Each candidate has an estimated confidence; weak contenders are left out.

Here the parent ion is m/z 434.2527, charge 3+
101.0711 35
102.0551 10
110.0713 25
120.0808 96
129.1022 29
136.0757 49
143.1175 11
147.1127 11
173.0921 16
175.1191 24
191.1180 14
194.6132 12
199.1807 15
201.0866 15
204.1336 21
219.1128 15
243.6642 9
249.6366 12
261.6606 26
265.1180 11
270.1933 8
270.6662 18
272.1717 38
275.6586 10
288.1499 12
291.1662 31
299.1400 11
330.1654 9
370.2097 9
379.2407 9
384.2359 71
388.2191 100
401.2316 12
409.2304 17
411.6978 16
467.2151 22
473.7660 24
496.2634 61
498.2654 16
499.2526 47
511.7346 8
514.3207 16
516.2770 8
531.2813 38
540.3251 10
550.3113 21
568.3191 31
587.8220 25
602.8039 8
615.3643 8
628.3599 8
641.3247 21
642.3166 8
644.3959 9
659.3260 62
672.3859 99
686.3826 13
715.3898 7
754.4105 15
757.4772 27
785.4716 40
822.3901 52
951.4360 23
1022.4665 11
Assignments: 101.0711 Imm-Q, 129.1022 y1-H2O, 147.1127 y1, 194.6132 y4^2, 204.1336 y2, 249.6366 y5-H2O^2, 288.1499 b2, 291.1662 y3, 370.2097 y4-H2O, 384.2359 b7-H2O^2, 388.2191 y4, 401.2316 b3, 498.2654 y5-H2O, 499.2526 y5-NH3, 514.3207 b4, 516.2770 y5, 615.3643 b5, 672.3859 b6, 686.3826 y7, 757.4772 a7, 785.4716 b7
First choice: MRIITGLQPSGK (prob. 99%)
Mods: none | Error: +2.3 ppm | Matched intensity: 40% | Bonds covered: 10 of 11 | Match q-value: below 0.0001 | From protein: Tryptophan--tRNA ligase (trpS, B2ULC6) | Protein positions: 1-12 | Order taken from the database: M1-R2
Probable second peptide in the scan: LRNPSFAEYYSHPR (4+), giving 175.1191 y1, 270.1933 b2, 272.1717 y2, 409.2304 y3, 496.2634 y4, 568.3191 b5, 659.3260 y5, 715.3898 b6, 822.3901 y6, 951.4360 y7, 1022.4665 y8

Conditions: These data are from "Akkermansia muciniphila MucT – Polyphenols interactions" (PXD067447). Derived from Akkermansia muciniphila ATCC BAA-835. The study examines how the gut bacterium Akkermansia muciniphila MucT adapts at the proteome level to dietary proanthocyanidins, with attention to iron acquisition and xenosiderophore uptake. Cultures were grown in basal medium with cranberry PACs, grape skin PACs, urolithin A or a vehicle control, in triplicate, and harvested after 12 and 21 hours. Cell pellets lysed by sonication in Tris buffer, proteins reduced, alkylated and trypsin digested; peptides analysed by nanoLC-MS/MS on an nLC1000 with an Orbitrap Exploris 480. Conditions of this sample: strain: MucT (ATCC BAA-835); material: cells; medium: basal medium; treatment: vehicle control; time: 21 h. enzyme=trypsin. The mass spectrometer used was Orbitrap Exploris 480, with HCD as the fragmentation method.